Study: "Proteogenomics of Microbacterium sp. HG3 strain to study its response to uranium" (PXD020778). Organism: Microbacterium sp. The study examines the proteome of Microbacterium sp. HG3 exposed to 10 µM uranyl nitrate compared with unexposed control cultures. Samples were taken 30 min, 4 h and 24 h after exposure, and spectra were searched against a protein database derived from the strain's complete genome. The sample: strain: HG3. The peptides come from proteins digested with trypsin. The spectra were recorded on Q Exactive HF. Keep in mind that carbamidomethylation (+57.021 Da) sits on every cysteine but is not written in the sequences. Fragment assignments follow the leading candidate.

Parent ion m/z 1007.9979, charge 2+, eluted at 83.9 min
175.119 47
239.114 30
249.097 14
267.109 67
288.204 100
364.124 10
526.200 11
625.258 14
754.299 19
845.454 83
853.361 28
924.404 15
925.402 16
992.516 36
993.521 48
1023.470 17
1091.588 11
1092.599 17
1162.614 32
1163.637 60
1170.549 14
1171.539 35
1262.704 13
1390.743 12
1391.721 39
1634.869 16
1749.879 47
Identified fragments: y1 +R 175.119, y2 +I 288.204, y7 845.454, y8 +F 992.516, y9 +V 1091.588, y10 +A 1162.614, y12 +EV 1390.743, b2 +HE 267.109, b5 +DGS 526.200, b6 +V 625.258, b7 +E 754.299, b8 +V 853.361, b9 +A 924.404, b10 +V 1023.470, b11 +F 1170.549, b2-H2O 249.097, b3-H2O 364.124, a2 239.114, b9 M+1 925.402
Putative peptide: HEDGSVEVAVFPPFTDIR
How sure: 99%
Runners-up: -
PTMs: none | Explained intensity: 68% | Bond coverage: 10 of 17 | Protein: Triosephosphate isomerase (tpiA, A0AAJ5VDT3) | Location: 39-56 | Residues whose order the peaks leave open: H1-E2, D3-S5, P12-D16